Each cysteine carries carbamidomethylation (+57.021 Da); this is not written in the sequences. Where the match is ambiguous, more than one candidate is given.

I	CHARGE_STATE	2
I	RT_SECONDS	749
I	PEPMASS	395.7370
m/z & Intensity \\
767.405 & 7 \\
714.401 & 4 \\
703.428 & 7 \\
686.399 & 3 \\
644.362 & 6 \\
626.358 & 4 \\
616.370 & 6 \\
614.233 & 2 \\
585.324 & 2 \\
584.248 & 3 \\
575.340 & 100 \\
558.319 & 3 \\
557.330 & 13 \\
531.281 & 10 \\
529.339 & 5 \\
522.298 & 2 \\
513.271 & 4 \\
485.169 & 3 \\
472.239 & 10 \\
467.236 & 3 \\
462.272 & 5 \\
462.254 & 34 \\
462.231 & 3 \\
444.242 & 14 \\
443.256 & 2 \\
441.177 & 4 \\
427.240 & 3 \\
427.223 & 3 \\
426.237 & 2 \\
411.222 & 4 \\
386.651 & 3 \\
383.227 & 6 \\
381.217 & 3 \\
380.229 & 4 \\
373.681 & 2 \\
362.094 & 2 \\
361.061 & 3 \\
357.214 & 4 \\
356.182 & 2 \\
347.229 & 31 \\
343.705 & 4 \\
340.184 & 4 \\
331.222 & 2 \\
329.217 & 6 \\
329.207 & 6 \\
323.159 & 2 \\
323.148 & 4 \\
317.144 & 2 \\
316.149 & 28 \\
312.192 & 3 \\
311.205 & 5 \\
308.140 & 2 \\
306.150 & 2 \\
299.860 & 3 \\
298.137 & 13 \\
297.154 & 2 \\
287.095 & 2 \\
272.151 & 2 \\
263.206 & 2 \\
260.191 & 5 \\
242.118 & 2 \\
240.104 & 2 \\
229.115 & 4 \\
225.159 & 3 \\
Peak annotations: 347.229: y3 +SLK | 462.254: y4 +D | 575.340: y5 +L | 703.428: y6 +K | 329.217: b3 +SKL | 444.242: b4 +D | 531.281: b5 +S | 644.362: b6 +L | 557.330: y5-H2O | 558.319: y5-NH3 | 686.399: y6-NH3 | 343.705: y6-NH3++ | 311.205: b3-H2O | 312.192: b3-NH3 | 426.237: b4-H2O | 427.223: b4-NH3 | 513.271: b5-H2O | 626.358: b6-H2O | 616.370: a6 | 298.137: internal-LDS-H2O | 316.149: internal-LDS | 357.214: internal-KLD
Likeliest peptide: SKLDSLK (prob. 99%)
Modifications: none | Molecular formula: C34H63N9O12 | Theoretical neutral mass: 789.4596 Da | Mass error: -0.2 ppm | Protein match: ATP synthase subunit delta (atpH, B8H5I3) | Residues the ladder does not order: none

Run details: The material is from Caulobacter vibrioides NA1000. Caulobacter vibrioides strains with mutated or truncated PcoB (outer membrane copper transporter) and PcoA were compared by proteomics of periplasmic/outer membrane fractions. The study asks how the PcoB N-terminal domain affects PcoA and PcoB abundance and stability. Sample conditions: strain: NA1000; medium: PYE. Digested with trypsin. Run on timsTOF Pro.